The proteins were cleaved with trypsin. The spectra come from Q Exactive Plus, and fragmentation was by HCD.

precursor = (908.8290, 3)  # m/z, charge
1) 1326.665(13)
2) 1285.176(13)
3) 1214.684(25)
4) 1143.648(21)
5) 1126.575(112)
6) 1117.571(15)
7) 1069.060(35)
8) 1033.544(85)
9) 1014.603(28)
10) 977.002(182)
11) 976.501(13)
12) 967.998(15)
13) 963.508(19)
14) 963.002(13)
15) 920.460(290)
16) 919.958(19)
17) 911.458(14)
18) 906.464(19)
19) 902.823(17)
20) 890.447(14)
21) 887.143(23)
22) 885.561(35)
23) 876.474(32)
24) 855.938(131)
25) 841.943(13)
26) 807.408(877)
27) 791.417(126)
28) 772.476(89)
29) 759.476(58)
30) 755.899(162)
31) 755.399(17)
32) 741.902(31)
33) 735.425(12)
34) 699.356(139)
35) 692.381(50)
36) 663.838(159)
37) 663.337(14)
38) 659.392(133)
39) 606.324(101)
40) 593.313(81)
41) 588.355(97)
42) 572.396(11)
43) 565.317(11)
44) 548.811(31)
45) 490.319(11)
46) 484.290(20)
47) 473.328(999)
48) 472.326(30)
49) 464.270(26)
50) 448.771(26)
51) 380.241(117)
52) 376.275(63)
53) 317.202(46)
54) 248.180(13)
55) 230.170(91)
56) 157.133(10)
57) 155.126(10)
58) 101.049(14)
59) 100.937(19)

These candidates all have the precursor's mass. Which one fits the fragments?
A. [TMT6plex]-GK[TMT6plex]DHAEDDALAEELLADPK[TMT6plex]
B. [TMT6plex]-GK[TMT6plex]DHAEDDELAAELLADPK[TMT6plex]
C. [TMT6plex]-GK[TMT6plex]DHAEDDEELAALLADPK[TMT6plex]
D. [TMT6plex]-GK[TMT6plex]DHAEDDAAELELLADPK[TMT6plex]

A, which is [TMT6plex]-GK[TMT6plex]DHAEDDALAEELLADPK[TMT6plex]. Per candidate, the matched b and y ions number 26 for A, 21 for B, 19 for C and 22 for D.

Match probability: 99%
Matched peaks: 230.170 whole tag, 376.275 y1, 380.241 b3++, 448.771 b4++, 473.328 y2, 484.290 b5++, 548.811 b6++, 588.355 y3, 606.324 b7++, 659.392 y4, 663.838 b8++, 699.356 b9++, 755.899 b10++, 759.476 b3, 772.476 y5, 791.417 b11++, 855.938 b12++, 885.561 y6, 902.823 precursor-H2O+++, 906.464 y15-NH3++, 911.458 b13-H2O++, 920.460 b13++, 967.998 b14-H2O++, 977.002 b14++, 1014.603 y7, 1033.544 b15++, 1069.060 b16++, 1117.571 b17-H2O++, 1126.575 b17++, 1143.648 y8, 1214.684 y9, 1326.665 b8